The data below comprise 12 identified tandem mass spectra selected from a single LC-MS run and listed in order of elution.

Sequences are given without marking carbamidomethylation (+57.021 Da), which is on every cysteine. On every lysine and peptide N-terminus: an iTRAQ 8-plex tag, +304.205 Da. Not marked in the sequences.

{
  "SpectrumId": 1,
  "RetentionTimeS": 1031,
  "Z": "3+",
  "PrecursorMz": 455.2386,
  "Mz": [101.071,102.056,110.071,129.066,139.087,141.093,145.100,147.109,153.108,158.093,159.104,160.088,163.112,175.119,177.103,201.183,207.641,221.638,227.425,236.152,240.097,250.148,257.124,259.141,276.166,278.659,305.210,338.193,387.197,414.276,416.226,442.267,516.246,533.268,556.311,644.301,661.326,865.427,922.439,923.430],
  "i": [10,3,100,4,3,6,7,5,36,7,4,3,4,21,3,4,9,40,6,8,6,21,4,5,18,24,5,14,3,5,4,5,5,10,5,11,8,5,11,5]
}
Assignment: HGGFQQETR
Confidence in the match: 0.99
Calculated mass: 1362.6947 Da; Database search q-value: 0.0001
Annotated peaks:
| m/z | ion |
|---|---|
| 175.12 | y1 |
| 276.17 | y2 |
| 533.27 | y4 |
| 661.33 | y5 |
| 865.43 | y7 |
| 922.44 | y8 |
| 442.27 | b1 |
| 221.64 | b1 2+ |
| 250.15 | b2 2+ |
| 556.31 | b3 |
| 278.66 | b3 2+ |
| 416.23 | b5 2+ |
| 158.09 | y1-NH3 |
| 259.14 | y2-NH3 |
| 387.20 | y3-H2O |
| 516.25 | y4-NH3 |
| 644.30 | y5-NH3 |
| 414.28 | a1 |
| 257.12 | internal QQ |
| 101.07 | Imm-Q |
| 102.06 | Imm-E |
| 110.07 | Imm-H |

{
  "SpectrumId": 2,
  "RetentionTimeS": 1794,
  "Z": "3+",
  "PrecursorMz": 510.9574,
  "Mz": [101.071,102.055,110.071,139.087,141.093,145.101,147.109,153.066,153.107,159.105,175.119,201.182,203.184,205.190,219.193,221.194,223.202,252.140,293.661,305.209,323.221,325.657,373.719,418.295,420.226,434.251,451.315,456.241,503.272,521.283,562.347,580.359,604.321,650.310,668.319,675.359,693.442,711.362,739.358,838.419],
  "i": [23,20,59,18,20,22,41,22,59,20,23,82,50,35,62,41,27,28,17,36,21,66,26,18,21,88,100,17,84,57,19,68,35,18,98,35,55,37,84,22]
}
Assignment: ESM[+15.9949]AVLEK
Confidence in the match: 0.99
Calculated mass: 1529.8585 Da; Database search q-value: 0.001; Source protein: Calcium binding protein 39 (CAB39, A0A452FY20); Location: 21-28
Annotated peaks:
| m/z | ion |
|---|---|
| 451.32 | y1 |
| 580.36 | y2 |
| 693.44 | y3 |
| 434.25 | b1 |
| 521.28 | b2 |
| 668.32 | b3 |
| 739.36 | b4 |
| 838.42 | b5 |
| 562.35 | y2-H2O |
| 503.27 | b2-H2O |
| 604.32 | b3-CH4SO |
| 650.31 | b3-H2O |
| 675.36 | b4-CH4SO |
| 711.36 | a4 |
| 102.06 | Imm-E |
| 305.21 | whole tag |

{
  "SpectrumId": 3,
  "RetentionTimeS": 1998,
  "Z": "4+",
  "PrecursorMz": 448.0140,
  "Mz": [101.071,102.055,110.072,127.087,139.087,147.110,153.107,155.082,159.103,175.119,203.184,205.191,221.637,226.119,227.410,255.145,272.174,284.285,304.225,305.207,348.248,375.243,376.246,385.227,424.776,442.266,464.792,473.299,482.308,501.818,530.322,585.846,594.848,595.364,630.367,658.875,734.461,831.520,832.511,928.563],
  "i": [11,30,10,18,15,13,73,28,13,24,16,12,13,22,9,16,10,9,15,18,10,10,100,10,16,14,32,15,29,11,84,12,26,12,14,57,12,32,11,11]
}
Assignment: APGAEGGPPLRPLPR
Confidence in the match: 0.99
Calculated mass: 1788.0313 Da; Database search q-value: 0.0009
Annotated peaks:
| m/z | ion |
|---|---|
| 175.12 | y1 |
| 272.17 | y2 |
| 482.31 | y4 |
| 424.78 | y7 2+ |
| 501.82 | y9 2+ |
| 594.85 | y11 2+ |
| 630.37 | y12 2+ |
| 658.88 | y13 2+ |
| 376.25 | b1 |
| 473.30 | b2 |
| 530.32 | b3 |
| 255.15 | y2-NH3 |
| 734.46 | y6-NH3 |
| 831.52 | y7-NH3 |
| 928.56 | y8-NH3 |
| 464.79 | y8-NH3 2+ |
| 585.85 | y11-H2O 2+ |
| 127.09 | internal PG-CO |
| 155.08 | internal PG |
| 226.12 | internal PGA |
| 102.06 | Imm-E |

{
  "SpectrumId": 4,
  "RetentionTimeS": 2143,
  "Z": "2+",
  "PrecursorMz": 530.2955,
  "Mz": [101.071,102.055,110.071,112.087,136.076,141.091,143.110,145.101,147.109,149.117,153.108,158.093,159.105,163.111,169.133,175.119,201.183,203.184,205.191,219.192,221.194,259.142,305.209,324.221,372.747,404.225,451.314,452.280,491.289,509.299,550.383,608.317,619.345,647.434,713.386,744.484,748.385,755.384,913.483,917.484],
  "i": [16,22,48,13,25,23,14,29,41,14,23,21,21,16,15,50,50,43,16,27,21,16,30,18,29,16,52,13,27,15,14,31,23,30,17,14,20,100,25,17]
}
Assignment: FGFGATR
Confidence in the match: 0.95
Calculated mass: 1058.5816 Da; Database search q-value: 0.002; Source protein: Dpy-19 like C-mannosyltransferase 3 (DPY19L3, A0A8C2R129); Location: 407-413
Annotated peaks:
| m/z | ion |
|---|---|
| 175.12 | y1 |
| 404.23 | y4 |
| 608.32 | y6 |
| 452.28 | b1 |
| 509.30 | b2 |
| 713.39 | b4 |
| 158.09 | y1-NH3 |
| 259.14 | y2-NH3 |
| 491.29 | b2-H2O |
| 112.09 | Imm-R-NH3 |

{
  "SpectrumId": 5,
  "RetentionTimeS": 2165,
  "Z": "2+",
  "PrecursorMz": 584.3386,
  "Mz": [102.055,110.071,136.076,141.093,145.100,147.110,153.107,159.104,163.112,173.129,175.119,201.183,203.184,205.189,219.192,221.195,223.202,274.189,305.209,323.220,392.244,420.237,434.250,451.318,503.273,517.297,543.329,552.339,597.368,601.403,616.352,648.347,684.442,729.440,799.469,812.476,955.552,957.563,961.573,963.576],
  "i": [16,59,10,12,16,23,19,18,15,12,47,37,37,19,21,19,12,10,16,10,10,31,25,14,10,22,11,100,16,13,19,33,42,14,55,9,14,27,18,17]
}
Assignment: DM[+15.9949]LLTVR
Confidence in the match: 0.90
Calculated mass: 1166.6636 Da; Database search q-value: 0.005; Source protein: Fibulin-1 (FBLN1, A0A452F2U7); Location: 656-662
Annotated peaks:
| m/z | ion |
|---|---|
| 175.12 | y1 |
| 274.19 | y2 |
| 601.40 | y5 |
| 420.24 | b1 |
| 684.44 | y6-CH4SO |
| 729.44 | b4-CH4SO |
| 392.24 | a1 |
| 552.34 | prec-CH4SO 2+ |

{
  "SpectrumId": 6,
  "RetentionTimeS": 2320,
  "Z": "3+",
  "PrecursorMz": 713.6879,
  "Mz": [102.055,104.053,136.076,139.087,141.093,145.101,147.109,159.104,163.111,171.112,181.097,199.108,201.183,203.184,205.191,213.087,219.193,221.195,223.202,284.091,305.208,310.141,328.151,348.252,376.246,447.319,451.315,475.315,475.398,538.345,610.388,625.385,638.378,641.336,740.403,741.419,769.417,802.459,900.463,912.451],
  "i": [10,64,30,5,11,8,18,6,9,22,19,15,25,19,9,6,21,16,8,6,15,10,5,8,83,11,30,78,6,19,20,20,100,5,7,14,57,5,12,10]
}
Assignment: AVYMMPTEGDDSSK
Confidence in the match: 0.99
Calculated mass: 2138.0485 Da; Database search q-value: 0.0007
Annotated peaks:
| m/z | ion |
|---|---|
| 451.32 | y1 |
| 538.35 | y2 |
| 625.39 | y3 |
| 740.40 | y4 |
| 912.45 | y6 |
| 376.25 | b1 |
| 475.32 | b2 |
| 638.38 | b3 |
| 769.42 | b4 |
| 900.46 | b5 |
| 348.25 | a1 |
| 447.32 | a2 |
| 610.39 | a3 |
| 741.42 | a4 |
| 171.11 | internal PT-CO |
| 181.10 | internal PT-H2O |
| 199.11 | internal PT |
| 102.06 | Imm-E |
| 104.05 | Imm-M |
| 136.08 | Imm-Y |
| 305.21 | whole tag |

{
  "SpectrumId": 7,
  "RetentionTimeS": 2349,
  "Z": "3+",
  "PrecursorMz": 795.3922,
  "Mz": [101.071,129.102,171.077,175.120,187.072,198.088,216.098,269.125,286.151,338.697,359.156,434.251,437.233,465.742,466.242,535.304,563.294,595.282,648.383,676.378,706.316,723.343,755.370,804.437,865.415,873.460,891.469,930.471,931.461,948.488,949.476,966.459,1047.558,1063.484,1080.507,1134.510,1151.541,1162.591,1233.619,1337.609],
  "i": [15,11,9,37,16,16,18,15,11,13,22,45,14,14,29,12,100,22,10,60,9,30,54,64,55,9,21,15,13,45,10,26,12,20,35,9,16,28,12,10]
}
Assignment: EELQSGVDAANTAAQEYQR
Confidence in the match: 0.99
Calculated mass: 2383.1559 Da; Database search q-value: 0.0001
Annotated peaks:
| m/z | ion |
|---|---|
| 175.12 | y1 |
| 466.24 | y3 |
| 595.28 | y4 |
| 723.34 | y5 |
| 865.42 | y7 |
| 966.46 | y8 |
| 1080.51 | y9 |
| 1151.54 | y10 |
| 1337.61 | y12 |
| 434.25 | b1 |
| 563.29 | b2 |
| 676.38 | b3 |
| 804.44 | b4 |
| 891.47 | b5 |
| 948.49 | b6 |
| 1047.56 | b7 |
| 1162.59 | b8 |
| 1233.62 | b9 |
| 286.15 | y2-NH3 |
| 706.32 | y5-NH3 |
| 1063.48 | y9-NH3 |
| 1134.51 | y10-NH3 |
| 873.46 | b5-H2O |
| 930.47 | b6-H2O |
| 931.46 | b6-NH3 |
| 535.30 | a2 |
| 648.38 | a3 |
| 187.07 | internal DA |
| 198.09 | internal QS-H2O |
| 216.10 | internal QS |
| 359.16 | internal SGVD |
| 101.07 | Imm-Q |

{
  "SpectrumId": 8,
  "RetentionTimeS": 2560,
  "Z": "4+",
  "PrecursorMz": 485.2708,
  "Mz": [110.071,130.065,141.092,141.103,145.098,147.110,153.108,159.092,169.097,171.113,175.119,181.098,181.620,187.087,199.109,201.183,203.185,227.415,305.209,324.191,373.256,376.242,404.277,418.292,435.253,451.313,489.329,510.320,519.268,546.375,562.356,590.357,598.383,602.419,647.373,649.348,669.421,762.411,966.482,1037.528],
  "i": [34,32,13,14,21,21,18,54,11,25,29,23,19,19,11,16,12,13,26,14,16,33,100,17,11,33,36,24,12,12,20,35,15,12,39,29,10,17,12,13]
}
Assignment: VWLPTAGFDHHVVR
Confidence in the match: 0.99
Calculated mass: 1937.0579 Da; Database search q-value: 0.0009; Source protein: Phosphatidylinositol 4-kinase beta (PI4KB, A0A452FR54); Location: 352-365
Annotated peaks:
| m/z | ion |
|---|---|
| 175.12 | y1 |
| 373.26 | y3 |
| 510.32 | y4 |
| 647.37 | y5 |
| 324.19 | y5 2+ |
| 762.41 | y6 |
| 966.48 | y8 |
| 1037.53 | y9 |
| 519.27 | y9 2+ |
| 404.28 | b1 |
| 590.36 | b2 |
| 562.36 | a2 |
| 171.11 | internal PT-CO |
| 181.10 | internal PT-H2O |
| 199.11 | internal PT |
| 110.07 | Imm-H |
| 159.09 | Imm-W |

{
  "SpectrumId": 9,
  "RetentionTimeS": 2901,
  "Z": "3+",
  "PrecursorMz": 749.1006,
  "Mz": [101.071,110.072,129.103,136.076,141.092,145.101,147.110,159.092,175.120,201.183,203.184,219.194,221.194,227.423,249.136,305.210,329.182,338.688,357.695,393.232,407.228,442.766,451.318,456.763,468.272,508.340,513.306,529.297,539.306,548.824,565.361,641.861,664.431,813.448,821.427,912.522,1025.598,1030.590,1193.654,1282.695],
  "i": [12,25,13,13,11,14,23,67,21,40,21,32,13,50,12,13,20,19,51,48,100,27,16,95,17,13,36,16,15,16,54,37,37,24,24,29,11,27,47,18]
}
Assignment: SHQGVVIAADWLVGGK
Confidence in the match: 0.99
Calculated mass: 2244.2840 Da; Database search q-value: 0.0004
Annotated peaks:
| m/z | ion |
|---|---|
| 451.32 | y1 |
| 508.34 | y2 |
| 565.36 | y3 |
| 664.43 | y4 |
| 529.30 | b2 |
| 329.18 | b3 2+ |
| 357.70 | b4 2+ |
| 813.45 | b5 |
| 407.23 | b5 2+ |
| 912.52 | b6 |
| 456.76 | b6 2+ |
| 1025.60 | b7 |
| 513.31 | b7 2+ |
| 548.82 | b8 2+ |
| 1282.70 | b10 |
| 641.86 | b10 2+ |
| 101.07 | Imm-Q |
| 110.07 | Imm-H |
| 159.09 | Imm-W |
| 305.21 | whole tag |

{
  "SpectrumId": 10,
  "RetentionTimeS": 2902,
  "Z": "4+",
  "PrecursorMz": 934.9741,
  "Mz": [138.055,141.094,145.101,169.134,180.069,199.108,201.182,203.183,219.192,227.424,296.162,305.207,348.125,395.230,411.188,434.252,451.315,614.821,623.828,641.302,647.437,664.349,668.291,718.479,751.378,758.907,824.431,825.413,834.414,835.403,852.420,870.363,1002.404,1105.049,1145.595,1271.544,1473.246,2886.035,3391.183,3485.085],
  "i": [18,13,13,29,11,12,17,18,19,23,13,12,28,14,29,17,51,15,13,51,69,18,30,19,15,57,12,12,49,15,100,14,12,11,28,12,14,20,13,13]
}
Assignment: ETESTPPVTMDLASAEGTVPPTDQEMAPVK
Confidence in the match: 0.90
Calculated mass: 3735.8684 Da; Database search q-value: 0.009
Annotated peaks:
| m/z | ion |
|---|---|
| 451.32 | y1 |
| 647.44 | y3 |
| 718.48 | y4 |
| 758.91 | y11 2+ |
| 434.25 | b1 |
| 664.35 | b3 |
| 751.38 | b4 |
| 852.42 | b5 |
| 1145.60 | b8 |
| 834.41 | b5-H2O |
| 824.43 | a5 |
| 199.11 | internal TP |
| 296.16 | internal TPP |
| 395.23 | internal TPPV |
| 411.19 | internal PPTD |

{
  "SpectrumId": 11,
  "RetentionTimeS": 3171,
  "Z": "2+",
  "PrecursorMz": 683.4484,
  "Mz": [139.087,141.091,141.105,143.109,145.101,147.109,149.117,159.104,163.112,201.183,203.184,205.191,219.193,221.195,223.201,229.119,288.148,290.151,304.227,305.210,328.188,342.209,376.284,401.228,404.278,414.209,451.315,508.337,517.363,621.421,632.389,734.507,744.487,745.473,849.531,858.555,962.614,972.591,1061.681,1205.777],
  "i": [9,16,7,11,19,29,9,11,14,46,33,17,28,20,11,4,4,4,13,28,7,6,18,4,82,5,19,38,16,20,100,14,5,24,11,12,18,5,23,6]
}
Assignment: VLDILGK
Confidence in the match: 0.99
Calculated mass: 1364.8853 Da; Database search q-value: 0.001
Annotated peaks:
| m/z | ion |
|---|---|
| 451.32 | y1 |
| 508.34 | y2 |
| 621.42 | y3 |
| 734.51 | y4 |
| 849.53 | y5 |
| 962.61 | y6 |
| 404.28 | b1 |
| 517.36 | b2 |
| 632.39 | b3 |
| 745.47 | b4 |
| 858.56 | b5 |
| 376.28 | a1 |
| 229.12 | internal LD |
| 305.21 | whole tag |

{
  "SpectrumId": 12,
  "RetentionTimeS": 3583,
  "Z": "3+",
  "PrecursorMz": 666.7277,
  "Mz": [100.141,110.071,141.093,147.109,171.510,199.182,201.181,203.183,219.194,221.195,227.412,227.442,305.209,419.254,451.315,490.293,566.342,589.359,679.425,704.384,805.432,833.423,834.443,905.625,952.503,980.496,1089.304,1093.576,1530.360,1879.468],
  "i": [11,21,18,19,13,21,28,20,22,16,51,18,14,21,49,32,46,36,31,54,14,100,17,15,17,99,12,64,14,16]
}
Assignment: NAVDEFLLLLDK
Confidence in the match: 0.99
Calculated mass: 1997.1659 Da; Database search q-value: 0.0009
Annotated peaks:
| m/z | ion |
|---|---|
| 451.32 | y1 |
| 566.34 | y2 |
| 679.43 | y3 |
| 419.25 | b1 |
| 490.29 | b2 |
| 589.36 | b3 |
| 704.38 | b4 |
| 833.42 | b5 |
| 980.50 | b6 |
| 1093.58 | b7 |
| 805.43 | a5 |
| 952.50 | a6 |
| 305.21 | whole tag |

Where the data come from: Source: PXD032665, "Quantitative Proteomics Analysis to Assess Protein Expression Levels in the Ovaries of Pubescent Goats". The sample was prepared from Capra hircus. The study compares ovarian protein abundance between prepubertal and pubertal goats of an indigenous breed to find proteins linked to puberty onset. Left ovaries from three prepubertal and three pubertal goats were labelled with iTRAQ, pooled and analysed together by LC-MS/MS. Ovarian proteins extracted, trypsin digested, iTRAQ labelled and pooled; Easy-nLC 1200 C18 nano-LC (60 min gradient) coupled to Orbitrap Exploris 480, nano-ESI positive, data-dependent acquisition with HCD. Sample conditions: strain: Anhui white goat; material: ovary; itraq mix: prepubertal and pubertal ovaries. Digestion of the proteins employed trypsin.